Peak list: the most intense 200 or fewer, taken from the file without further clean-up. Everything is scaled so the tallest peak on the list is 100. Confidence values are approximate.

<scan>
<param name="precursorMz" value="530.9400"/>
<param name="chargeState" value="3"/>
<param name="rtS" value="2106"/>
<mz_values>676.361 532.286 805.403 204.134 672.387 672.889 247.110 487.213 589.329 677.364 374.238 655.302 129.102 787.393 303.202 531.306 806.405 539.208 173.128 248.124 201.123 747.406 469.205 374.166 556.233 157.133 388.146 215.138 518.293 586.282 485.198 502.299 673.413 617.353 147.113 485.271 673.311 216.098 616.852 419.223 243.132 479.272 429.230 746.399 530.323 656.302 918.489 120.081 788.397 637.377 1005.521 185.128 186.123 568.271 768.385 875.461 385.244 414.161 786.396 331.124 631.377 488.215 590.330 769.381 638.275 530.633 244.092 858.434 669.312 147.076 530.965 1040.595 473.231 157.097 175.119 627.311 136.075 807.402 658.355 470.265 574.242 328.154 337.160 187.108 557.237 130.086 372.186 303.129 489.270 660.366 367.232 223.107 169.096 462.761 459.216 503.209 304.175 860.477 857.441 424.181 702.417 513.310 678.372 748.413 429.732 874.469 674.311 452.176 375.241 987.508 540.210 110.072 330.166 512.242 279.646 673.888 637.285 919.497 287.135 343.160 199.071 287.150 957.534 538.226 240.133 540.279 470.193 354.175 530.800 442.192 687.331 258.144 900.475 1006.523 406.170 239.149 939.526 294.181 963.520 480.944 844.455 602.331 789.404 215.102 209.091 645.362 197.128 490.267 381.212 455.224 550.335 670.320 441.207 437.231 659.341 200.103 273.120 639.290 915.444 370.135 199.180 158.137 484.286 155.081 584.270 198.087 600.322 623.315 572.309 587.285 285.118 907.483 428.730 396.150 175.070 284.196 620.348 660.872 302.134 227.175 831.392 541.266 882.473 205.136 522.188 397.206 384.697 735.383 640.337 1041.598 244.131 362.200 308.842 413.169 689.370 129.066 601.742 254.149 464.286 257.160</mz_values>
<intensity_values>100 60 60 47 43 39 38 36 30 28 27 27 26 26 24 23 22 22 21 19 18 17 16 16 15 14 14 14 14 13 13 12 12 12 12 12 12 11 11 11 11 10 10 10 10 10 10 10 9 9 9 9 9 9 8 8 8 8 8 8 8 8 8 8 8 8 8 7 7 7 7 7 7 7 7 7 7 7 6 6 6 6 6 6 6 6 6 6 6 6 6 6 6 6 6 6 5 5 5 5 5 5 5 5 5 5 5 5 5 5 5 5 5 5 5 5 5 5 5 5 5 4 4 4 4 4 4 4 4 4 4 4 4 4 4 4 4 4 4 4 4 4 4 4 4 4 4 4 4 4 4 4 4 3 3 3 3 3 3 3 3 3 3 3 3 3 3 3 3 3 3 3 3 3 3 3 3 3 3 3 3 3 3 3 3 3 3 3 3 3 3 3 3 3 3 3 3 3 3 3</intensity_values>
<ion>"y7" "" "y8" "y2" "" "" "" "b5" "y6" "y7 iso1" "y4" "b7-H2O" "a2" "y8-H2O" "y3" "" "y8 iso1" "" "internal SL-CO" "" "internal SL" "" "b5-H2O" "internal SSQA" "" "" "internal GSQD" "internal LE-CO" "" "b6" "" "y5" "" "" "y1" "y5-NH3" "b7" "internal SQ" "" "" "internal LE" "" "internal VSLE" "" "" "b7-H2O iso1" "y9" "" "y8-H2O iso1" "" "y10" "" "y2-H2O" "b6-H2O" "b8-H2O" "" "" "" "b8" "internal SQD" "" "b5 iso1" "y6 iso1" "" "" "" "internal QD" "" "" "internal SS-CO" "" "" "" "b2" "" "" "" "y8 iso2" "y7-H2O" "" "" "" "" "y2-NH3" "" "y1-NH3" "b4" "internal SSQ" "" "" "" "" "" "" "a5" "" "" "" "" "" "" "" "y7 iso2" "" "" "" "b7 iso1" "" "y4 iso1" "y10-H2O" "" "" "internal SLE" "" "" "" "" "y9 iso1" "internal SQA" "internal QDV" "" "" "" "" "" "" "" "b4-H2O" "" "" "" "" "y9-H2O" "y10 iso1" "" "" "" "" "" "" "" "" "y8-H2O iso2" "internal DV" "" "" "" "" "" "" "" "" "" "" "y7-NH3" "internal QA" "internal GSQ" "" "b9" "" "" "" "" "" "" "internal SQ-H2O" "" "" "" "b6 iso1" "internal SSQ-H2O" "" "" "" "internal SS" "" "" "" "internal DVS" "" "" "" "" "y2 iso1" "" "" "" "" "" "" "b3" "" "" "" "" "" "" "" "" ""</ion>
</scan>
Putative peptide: VGSQDVSLESSQAVGK (90%)
Theoretical neutral mass: 1589.7897 Da
Intensity explained: 50%
Backbone bonds with an ion: 14 of 15
Protein's organism: Homo sapiens
Neutral mass: 1589.798 Da
Residues the ladder does not order: V1-G2

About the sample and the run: The biological source of the sample is Homo sapiens. Protein digestion was performed with trypsin. Fragmentation | HCD.